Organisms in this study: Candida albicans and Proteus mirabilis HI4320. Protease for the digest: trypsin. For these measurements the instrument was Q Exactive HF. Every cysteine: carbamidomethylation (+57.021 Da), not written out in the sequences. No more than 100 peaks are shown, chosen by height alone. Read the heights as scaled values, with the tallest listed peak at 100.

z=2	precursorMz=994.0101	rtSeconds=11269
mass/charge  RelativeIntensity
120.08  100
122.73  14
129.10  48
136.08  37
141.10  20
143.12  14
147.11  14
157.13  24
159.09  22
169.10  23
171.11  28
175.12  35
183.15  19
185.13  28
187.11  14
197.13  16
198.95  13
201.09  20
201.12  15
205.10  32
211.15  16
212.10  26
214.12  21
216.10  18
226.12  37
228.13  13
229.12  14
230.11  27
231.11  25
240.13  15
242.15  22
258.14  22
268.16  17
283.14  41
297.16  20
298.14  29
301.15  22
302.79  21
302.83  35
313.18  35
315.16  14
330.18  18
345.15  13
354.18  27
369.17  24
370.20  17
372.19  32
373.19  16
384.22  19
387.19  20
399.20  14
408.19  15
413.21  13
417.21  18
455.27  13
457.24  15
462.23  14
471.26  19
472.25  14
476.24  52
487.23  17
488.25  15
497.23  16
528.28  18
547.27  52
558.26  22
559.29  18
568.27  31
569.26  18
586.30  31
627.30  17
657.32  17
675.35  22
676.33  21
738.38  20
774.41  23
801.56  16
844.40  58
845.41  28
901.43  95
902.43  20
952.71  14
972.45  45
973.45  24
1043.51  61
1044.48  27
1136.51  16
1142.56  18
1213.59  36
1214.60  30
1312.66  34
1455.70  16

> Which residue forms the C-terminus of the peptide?
Lysine, symbol K.

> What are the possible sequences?
FGVSAAAAVAVAAGPAEAAEEK, confident

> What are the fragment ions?
F immonium 120.08
y(1)-H2O 129.10
y(1) 147.11
b(2) 205.10
SAA-H2O internal 212.10
AAA internal 214.12
AGP internal 226.12
SAA internal 230.11
AAV internal 242.15
y(2)-H2O 258.14
AAGP internal 297.16
PAE internal 298.14
SAAA internal 301.15
GVSA internal 315.16
PAEA internal 369.17
y(3)-H2O 387.19
b(5) 462.23
y(4) 476.24
y(5) 547.27
PAEAAE internal 569.26
b(7)-H2O 586.30
b(8)-H2O 657.32
b(8) 675.35
y(6) 676.33
b(9) 774.41
y(8) 844.40
y(8) isotope 845.41
y(9) 901.43
y(9) isotope 902.43
y(10) 972.45
y(11) 1043.51
y(12) 1142.56
y(13) 1213.59
y(13) isotope 1214.60
y(14) 1312.66

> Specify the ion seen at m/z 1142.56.
That's y(12) at m/z 1142.56, in other words the last 12 residues (VAAGPAEAAEEK), charge 1+.

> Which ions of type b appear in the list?
b2, b5, b8 and b9.